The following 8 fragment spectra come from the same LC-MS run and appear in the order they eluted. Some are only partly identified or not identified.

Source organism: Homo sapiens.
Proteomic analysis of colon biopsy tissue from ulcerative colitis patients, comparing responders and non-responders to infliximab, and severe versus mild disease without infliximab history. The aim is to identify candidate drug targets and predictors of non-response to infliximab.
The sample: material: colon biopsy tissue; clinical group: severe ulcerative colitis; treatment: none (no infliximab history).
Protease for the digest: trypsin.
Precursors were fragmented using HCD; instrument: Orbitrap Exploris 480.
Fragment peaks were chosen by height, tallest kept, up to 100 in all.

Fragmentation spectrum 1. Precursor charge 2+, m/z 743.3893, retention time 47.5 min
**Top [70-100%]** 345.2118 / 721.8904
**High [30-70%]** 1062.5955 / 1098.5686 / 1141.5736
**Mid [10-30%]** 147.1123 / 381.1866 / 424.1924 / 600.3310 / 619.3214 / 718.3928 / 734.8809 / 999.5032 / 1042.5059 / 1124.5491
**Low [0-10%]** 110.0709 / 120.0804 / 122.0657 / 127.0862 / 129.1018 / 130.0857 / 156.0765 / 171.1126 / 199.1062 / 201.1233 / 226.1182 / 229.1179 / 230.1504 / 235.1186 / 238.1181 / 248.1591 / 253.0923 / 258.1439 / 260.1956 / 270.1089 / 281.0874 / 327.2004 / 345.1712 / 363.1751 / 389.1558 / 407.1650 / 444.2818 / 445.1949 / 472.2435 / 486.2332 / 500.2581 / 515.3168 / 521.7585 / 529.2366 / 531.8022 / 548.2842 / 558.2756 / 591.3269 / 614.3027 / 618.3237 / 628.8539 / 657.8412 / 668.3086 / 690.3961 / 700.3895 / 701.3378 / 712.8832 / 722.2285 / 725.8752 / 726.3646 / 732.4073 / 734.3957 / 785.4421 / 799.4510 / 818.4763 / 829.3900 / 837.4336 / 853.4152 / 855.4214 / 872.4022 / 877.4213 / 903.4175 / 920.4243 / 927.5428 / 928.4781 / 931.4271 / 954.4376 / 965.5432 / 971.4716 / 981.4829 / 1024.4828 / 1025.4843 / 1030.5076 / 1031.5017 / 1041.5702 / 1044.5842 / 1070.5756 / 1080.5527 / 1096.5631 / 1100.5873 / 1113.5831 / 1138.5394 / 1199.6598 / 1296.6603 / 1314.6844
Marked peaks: 110.0709 = imm(H), 120.0804 = imm(F), 129.1018 = y1-H2O, 130.0857 = y1-NH3, 147.1123 = y1, 171.1126 = internal-VA, 199.1062 = internal-PT, 230.1504 = y2-H2O, 235.1186 = internal-HP, 248.1591 = y2, 253.0923 = internal-DH, 270.1089 = b2-NH3, 327.2004 = y3-H2O, 345.2118 = y3, 363.1751 = b6^2, 407.1650 = b3-NH3, 424.1924 = b3, 444.2818 = y4, 486.2332 = b8^2, 515.3168 = y5, 521.7585 = b9^2, 531.8022 = y10^2, 548.2842 = internal-PFGFV, 591.3269 = y11-H2O^2, 600.3310 = y11^2, 619.3214 = internal-PFGFVA, 657.8412 = y12^2, 668.3086 = b5, 734.3957 = p-H2O^2, 734.8809 = p-NH3^2, 818.4763 = y8, 872.4022 = b7, 954.4376 = b8-NH3, 965.5432 = y9, 971.4716 = b8, 1025.4843 = b9-NH3, 1042.5059 = b9, 1044.5842 = y10-H2O, 1062.5955 = y10, 1113.5831 = a10, 1124.5491 = b10-NH3, 1141.5736 = b10, 1199.6598 = y11, 1296.6603 = y12-H2O, 1314.6844 = y12
Proposed peptide: K[Carbamyl]DHPFGFVAVPTK - moderate, 75% / [Carbamyl]-KDHPFGFVAVPTK - very weak, 15%
Too few site-determining ions to place the modification firmly.
Protein match: SUMO-conjugating enzyme UBC9 (UBE2I, P63279)

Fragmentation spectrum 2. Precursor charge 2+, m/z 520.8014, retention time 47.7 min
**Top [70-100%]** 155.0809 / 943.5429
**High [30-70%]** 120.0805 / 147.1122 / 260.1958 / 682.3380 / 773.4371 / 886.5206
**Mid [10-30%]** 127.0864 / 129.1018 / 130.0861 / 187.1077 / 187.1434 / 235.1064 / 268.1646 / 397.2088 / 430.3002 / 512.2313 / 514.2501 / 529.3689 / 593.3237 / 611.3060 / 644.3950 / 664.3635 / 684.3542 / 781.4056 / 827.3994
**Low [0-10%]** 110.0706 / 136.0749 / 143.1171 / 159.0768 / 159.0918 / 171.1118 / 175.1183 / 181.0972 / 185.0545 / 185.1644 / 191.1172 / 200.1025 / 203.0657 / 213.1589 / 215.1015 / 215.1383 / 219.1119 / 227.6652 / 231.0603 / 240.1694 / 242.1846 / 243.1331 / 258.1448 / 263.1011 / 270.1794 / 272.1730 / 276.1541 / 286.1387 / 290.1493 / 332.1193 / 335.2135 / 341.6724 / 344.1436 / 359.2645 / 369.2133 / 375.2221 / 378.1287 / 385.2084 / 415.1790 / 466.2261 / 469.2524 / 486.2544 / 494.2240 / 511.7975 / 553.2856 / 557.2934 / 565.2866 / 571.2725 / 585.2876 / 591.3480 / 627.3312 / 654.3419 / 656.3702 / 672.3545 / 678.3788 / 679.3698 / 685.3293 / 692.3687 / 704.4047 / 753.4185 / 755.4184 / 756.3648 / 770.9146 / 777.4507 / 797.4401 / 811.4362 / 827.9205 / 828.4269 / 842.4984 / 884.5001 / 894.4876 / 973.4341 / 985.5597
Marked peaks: 127.0864 = a2, 129.1018 = y1-H2O, 130.0861 = y1-NH3, 143.1171 = internal-GI-CO, 147.1122 = y1, 155.0809 = b2, 171.1118 = internal-GI, 185.1644 = internal-VL-CO, 187.1077 = internal-DV-CO, 213.1589 = internal-VL, 215.1015 = internal-DV, 215.1383 = internal-IE-CO, 240.1694 = a3, 242.1846 = y2-H2O, 243.1331 = internal-IE, 260.1958 = y2, 268.1646 = b3, 270.1794 = internal-VAV, 286.1387 = internal-DVA, 344.1436 = internal-EDV, 359.2645 = y3, 369.2133 = a4, 385.2084 = internal-DVAV, 397.2088 = b4, 415.1790 = internal-GIED, 430.3002 = y4, 494.2240 = b5-H2O, 511.7975 = p-H2O^2, 512.2313 = b5, 529.3689 = y5, 611.3060 = b6, 644.3950 = y6, 654.3419 = a7, 682.3380 = b7, 773.4371 = y7, 781.4056 = b8, 886.5206 = y8, 894.4876 = b9, 943.5429 = y9
Proposed peptide: PGIEDVAVLK - very strong, 99%
Modifications: none
Protein match: Early endosome antigen 1 (EEA1, Q15075)

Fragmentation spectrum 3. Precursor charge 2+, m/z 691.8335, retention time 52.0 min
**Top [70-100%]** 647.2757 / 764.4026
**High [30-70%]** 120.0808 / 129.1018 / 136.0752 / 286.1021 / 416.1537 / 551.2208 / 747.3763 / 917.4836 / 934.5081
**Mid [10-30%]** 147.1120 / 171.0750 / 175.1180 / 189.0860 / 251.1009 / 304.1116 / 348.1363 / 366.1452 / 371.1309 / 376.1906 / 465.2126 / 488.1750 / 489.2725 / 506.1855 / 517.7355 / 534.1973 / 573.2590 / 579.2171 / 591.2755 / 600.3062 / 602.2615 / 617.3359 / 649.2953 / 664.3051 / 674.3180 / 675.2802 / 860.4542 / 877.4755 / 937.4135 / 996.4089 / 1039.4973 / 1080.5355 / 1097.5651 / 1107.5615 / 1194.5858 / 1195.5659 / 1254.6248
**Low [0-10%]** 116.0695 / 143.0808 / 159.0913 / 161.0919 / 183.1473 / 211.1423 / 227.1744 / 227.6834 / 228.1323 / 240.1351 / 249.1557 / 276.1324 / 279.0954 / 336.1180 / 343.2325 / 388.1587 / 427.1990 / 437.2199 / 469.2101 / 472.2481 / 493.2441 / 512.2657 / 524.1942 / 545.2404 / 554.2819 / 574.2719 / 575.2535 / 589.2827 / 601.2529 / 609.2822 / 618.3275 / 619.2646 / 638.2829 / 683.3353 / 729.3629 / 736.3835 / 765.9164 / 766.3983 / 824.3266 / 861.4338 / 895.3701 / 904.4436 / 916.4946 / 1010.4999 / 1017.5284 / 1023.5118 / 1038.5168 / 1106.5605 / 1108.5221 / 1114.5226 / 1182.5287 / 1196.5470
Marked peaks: 120.0808 = imm(F), 136.0752 = imm(Y), 161.0919 = a2, 171.0750 = b2-H2O, 175.1180 = y1, 189.0860 = b2, 228.1323 = internal-IN, 276.1324 = internal-FQ, 286.1021 = b3, 376.1906 = y3, 472.2481 = y4-NH3, 488.1750 = b5-H2O, 489.2725 = y4, 506.1855 = b5, 589.2827 = y10-NH3^2, 591.2755 = a6, 600.3062 = y5-NH3, 601.2529 = b6-H2O, 617.3359 = y5, 619.2646 = b6, 747.3763 = y6-NH3, 764.4026 = y6, 860.4542 = y7-NH3, 877.4755 = y7, 916.4946 = y8-H2O, 917.4836 = y8-NH3, 934.5081 = y8, 1080.5355 = y9-NH3, 1097.5651 = y9, 1194.5858 = y10
Proposed peptide: STD[Dehydrated]YGIFQINSR - strong, 85%
Modifications: dehydration on D3
Protein match: Lysozyme C (LYZ, P61626)

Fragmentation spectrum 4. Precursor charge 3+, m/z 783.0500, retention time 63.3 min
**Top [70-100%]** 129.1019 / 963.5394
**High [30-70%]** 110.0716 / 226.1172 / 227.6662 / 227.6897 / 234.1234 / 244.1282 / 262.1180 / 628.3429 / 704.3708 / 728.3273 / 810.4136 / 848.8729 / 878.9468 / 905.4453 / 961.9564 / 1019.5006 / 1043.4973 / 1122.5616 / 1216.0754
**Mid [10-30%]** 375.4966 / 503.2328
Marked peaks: 110.0716 = imm(H), 234.1234 = a2, 244.1282 = internal-DK, 262.1180 = b2, 704.3708 = y12^2, 728.3273 = b6, 810.4136 = y14^2, 848.8729 = b15^2, 878.9468 = y15^2, 905.4453 = b16^2, 961.9564 = b17^2, 963.5394 = y8, 1019.5006 = b18^2, 1043.4973 = y18^2
Proposed peptide: NFTEVHPDYGSHIQALLDKY - strong, 90%
Modifications: none
Protein match: Catalase (CAT, P04040)

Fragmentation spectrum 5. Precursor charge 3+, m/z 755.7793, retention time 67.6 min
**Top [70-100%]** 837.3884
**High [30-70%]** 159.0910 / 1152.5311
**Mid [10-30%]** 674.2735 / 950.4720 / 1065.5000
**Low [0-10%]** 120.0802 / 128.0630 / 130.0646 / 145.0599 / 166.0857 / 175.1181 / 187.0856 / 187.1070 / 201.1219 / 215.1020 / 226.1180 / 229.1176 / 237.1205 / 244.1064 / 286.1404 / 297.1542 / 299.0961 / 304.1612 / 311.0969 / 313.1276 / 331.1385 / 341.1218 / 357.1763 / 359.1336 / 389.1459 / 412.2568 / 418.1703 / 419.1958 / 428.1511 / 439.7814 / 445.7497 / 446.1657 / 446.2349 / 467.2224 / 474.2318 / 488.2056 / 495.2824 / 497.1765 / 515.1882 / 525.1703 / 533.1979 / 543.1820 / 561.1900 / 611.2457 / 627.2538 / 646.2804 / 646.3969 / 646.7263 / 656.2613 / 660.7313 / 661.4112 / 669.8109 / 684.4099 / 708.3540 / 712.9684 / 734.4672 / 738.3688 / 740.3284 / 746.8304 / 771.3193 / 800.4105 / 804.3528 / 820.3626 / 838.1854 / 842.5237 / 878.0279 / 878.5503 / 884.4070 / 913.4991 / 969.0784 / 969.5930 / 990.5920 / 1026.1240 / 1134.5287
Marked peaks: none made
Proposed peptide: no peptide assigned

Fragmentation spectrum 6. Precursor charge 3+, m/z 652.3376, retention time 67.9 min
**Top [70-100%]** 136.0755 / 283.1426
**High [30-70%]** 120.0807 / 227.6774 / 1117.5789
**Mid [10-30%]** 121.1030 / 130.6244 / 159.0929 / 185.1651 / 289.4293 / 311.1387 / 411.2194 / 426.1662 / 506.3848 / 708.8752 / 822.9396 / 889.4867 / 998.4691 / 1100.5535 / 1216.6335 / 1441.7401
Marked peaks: 120.0807 = imm(F), 136.0755 = imm(Y), 283.1426 = a2, 311.1387 = b2, 426.1662 = b3, 708.8752 = y13^2, 822.9396 = y15^2, 889.4867 = y8, 1100.5535 = y10-NH3, 1117.5789 = y10, 1216.6335 = y11
Proposed peptide: YFDLSLVNNGVDETLKK - strong, 90%
Modifications: none
Protein match: 55 kDa erythrocyte membrane protein (MPP1, Q00013)

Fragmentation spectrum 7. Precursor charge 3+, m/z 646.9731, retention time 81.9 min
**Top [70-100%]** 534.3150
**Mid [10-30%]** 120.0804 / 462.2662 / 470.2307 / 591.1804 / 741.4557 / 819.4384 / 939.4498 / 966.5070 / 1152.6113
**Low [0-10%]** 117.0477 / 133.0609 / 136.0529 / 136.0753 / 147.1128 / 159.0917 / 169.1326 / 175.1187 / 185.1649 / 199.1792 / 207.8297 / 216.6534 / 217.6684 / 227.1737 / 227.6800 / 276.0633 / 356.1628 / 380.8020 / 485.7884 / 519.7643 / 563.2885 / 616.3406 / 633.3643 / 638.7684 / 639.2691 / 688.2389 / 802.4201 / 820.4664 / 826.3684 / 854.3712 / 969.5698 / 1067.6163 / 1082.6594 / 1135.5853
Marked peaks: 120.0804 = imm(F), 159.0917 = imm(W), 175.1187 = y1, 276.0633 = b2, 462.2662 = y4, 591.1804 = b5, 616.3406 = y5-NH3, 633.3643 = y5, 688.2389 = b6, 802.4201 = y6-NH3, 819.4384 = y6, 966.5070 = y7, 1135.5853 = y9-NH3, 1152.6113 = y9
Proposed peptide: DC[Carbamidomethyl]SNNPVSVFWK[Carbamyl]TVSR - strong, 90%
Modifications: carbamidomethylation on C2 and carbamylation on K12
Protein match: ADP-ribosyl cyclase/cyclic ADP-ribose hydrolase 1 (CD38, P28907)

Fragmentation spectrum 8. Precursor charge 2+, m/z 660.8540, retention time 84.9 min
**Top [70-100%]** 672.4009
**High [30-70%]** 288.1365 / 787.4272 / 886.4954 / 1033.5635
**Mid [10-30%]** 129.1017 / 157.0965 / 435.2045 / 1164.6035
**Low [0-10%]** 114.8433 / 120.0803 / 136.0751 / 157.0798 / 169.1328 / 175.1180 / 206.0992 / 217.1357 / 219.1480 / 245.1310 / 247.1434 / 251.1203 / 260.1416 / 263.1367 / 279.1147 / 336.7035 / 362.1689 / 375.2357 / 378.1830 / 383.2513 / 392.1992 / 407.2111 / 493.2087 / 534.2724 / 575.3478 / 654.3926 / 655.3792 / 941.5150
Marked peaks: 120.0803 = imm(F), 129.1017 = a1, 157.0965 = b1, 175.1180 = y1, 219.1480 = internal-FV-CO, 247.1434 = internal-FV, 251.1203 = internal-MF-CO, 260.1416 = a2, 279.1147 = internal-MF, 288.1365 = b2, 336.7035 = y6^2, 362.1689 = internal-FVD, 375.2357 = y3, 378.1830 = internal-MFV, 407.2111 = a3, 435.2045 = b3, 493.2087 = internal-MFVD, 534.2724 = b4, 575.3478 = y5, 654.3926 = y6-H2O, 655.3792 = y6-NH3, 672.4009 = y6, 787.4272 = y7, 886.4954 = y8, 1033.5635 = y9, 1164.6035 = y10
Proposed peptide: [Carbamyl]-IMFVDPSLTVR - strong, 90%
Modifications: carbamylation on the N-terminus